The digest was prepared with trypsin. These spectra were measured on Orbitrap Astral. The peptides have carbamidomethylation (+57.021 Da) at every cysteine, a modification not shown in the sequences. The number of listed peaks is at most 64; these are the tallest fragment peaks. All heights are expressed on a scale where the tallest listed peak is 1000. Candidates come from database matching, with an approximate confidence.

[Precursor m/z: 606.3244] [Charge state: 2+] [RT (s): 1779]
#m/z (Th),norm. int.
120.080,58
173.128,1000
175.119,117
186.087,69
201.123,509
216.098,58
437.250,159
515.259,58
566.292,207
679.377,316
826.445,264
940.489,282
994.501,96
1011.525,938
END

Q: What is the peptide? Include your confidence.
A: TVANFLEYVR
Estimated confidence: confident, 99%

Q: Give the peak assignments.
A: 175.119 (y1), 437.250 (y3), 566.292 (y4), 679.377 (y5), 826.445 (y6), 940.489 (y7), 1011.525 (y8), 201.123 (b2), 994.501 (y8-NH3), 515.259 (b5-H2O), 173.128 (a2), 186.087 (internal AN), 120.080 (F immonium)

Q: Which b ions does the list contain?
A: b2.

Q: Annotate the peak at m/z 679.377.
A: For m/z 679.377, the assignment is y5: the last 5 residues (LEYVR), charge 1+.